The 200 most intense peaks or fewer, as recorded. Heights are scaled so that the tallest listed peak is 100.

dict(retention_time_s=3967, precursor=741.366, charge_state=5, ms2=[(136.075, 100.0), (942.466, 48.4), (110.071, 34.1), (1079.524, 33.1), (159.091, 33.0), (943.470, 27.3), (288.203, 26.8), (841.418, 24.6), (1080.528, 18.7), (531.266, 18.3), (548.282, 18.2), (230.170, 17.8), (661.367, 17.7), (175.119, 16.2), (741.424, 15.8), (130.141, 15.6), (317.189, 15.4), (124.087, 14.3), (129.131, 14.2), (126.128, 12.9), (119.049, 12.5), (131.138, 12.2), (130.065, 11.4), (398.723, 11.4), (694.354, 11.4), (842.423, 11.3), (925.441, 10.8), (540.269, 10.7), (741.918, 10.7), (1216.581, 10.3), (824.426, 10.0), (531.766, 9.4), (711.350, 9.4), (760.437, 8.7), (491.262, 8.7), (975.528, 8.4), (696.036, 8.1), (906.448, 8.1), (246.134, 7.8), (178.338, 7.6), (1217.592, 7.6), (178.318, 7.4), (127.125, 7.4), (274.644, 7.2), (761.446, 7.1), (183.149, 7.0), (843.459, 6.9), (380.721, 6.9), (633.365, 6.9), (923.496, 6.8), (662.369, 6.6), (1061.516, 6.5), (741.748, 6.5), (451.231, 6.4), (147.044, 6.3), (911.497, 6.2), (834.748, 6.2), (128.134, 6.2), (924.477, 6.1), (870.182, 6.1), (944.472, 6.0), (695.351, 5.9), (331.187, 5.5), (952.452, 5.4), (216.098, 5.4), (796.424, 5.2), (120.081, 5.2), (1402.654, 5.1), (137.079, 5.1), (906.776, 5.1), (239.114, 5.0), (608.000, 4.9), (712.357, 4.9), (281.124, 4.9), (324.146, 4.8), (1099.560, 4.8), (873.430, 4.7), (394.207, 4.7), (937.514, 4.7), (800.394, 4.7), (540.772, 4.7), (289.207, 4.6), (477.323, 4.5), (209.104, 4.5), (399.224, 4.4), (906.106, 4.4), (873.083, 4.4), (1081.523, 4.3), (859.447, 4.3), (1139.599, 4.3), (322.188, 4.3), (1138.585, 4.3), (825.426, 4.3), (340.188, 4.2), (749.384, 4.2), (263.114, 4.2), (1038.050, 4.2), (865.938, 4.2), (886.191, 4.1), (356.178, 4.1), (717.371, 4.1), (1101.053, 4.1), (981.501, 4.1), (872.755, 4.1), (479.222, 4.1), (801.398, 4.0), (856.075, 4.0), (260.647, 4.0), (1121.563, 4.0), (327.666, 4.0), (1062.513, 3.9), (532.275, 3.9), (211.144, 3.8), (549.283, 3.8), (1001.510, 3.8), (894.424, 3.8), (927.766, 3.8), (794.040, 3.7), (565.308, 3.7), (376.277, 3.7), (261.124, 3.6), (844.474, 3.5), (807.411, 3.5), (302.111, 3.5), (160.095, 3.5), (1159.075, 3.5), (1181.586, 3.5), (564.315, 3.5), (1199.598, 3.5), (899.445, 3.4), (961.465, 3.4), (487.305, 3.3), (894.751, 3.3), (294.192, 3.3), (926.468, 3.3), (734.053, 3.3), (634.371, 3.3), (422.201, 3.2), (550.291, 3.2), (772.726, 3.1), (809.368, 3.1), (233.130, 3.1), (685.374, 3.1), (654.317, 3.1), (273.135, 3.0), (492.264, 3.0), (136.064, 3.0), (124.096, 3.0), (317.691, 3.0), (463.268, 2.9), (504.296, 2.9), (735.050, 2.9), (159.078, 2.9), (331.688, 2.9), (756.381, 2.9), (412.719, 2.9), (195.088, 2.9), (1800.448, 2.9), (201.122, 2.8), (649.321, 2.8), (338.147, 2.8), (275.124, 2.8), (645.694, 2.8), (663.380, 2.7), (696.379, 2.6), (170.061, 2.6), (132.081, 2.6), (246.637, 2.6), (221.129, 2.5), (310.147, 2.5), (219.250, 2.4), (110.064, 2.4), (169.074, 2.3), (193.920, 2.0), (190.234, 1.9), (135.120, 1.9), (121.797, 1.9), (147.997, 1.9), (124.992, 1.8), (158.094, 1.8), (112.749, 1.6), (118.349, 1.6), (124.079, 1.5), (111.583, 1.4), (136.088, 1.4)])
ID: YPIEHGIITNWDDM(ox)EK(tmt)IWHHTFYNELR (confidence 85%); anything else (confidence 15%)
Chemical formula: C168[13C]4H245N42[15N]O47S; Share of listed intensity explained: 52%; Residues whose order the peaks leave open: Y1-P2, I3-I8, T9-N10, W11-I17, Y23-E25
Matched peaks: 110.07 = Imm-H | 120.08 = Imm-F | 126.13 = reporter | 127.13 = reporter | 128.13 = reporter | 129.13 = reporter | 130.14 = reporter | 131.14 = reporter | 136.08 = Imm-Y | 137.08 = Imm-Y isotope | 158.09 = y1-NH3 | 159.09 = Imm-W | 160.10 = Imm-W isotope | 175.12 = y1 | 183.15 = internal-PI-CO | 195.09 = internal-HG | 211.14 = internal-PI | 216.10 = internal-TN | 230.17 = cleaved tag | 233.13 = a2 | 239.11 = internal-HT | 261.12 = b2 | 275.12 = internal-HH | 288.20 = y2 | 289.21 = y2 isotope | 302.11 = internal-WD | 324.15 = internal-WH | 340.19 = internal-PIE | 487.31 = internal-EK(tmt) | 531.27 = y8-H2O^2+ | 531.77 = y8-H2O^2+ isotope | 540.27 = y8^2+ | 540.77 = y8^2+ isotope | 654.32 = b11-NH3^2+ | 694.35 = y5 | 695.35 = y5 isotope | 711.35 = b12-H2O^2+ | 841.42 = y6 | 842.42 = y6 isotope | 923.50 = b8 | 925.44 = y7-NH3 | 942.47 = y7 | 943.47 = y7 isotope | 944.47 = y7 2nd isotope | 1061.52 = y8-H2O | 1062.51 = y8-H2O isotope | 1079.52 = y8 | 1080.53 = y8 isotope | 1081.52 = y8 2nd isotope | 1121.56 = b10-NH3 | 1138.59 = b10 | 1216.58 = y9 | 1217.59 = y9 isotope | 1402.65 = y10

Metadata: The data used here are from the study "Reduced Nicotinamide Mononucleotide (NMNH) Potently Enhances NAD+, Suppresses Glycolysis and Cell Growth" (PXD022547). This sample is of Homo sapiens origin. Sample conditions: material: cultured cells. Proteins were digested with trypsin. The mass spectrometer used was Orbitrap Fusion Lumos, with HCD as the fragmentation method.